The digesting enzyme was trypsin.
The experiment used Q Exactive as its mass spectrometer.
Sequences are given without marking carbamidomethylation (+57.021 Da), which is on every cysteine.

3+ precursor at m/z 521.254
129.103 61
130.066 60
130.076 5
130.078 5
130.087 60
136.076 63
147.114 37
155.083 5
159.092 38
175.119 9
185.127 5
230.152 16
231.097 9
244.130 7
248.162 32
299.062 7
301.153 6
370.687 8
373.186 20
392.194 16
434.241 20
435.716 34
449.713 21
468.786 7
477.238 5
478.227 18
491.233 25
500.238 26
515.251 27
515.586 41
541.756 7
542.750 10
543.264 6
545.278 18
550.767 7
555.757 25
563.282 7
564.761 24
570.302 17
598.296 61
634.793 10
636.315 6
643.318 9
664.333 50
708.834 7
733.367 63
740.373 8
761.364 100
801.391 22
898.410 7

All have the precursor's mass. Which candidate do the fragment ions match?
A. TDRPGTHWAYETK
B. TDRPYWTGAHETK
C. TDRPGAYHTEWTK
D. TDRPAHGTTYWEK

(C)
Match counts for b and y ions: 3 for A, 3 for B, 13 for C and 3 for D.

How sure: near certain
Peaks accounted for:
y(1) 147.114
y(2) 248.162
y(3) 434.241
y(4) 563.282
y(5) 664.333
y(6) 801.391
b(3) 373.186
b(6) 598.296
b(7) 761.364
b(8) 898.410
b(8)^2+ 449.713
b(9)^2+ 500.238
b(10)^2+ 564.761
y(1)-18 129.103
y(1)-17 130.087
y(2)-18 230.152
y(4)-18 545.278
y(6)-18^2+ 392.194
b(9)-18^2+ 491.233
b(10)-18^2+ 555.757
a(6) 570.302
a(7) 733.367
precursor-18^3+ 515.251
PG internal 155.083
TE internal 231.097
Y immonium 136.076
W immonium 159.092
precursor-18^3+ isotope 515.586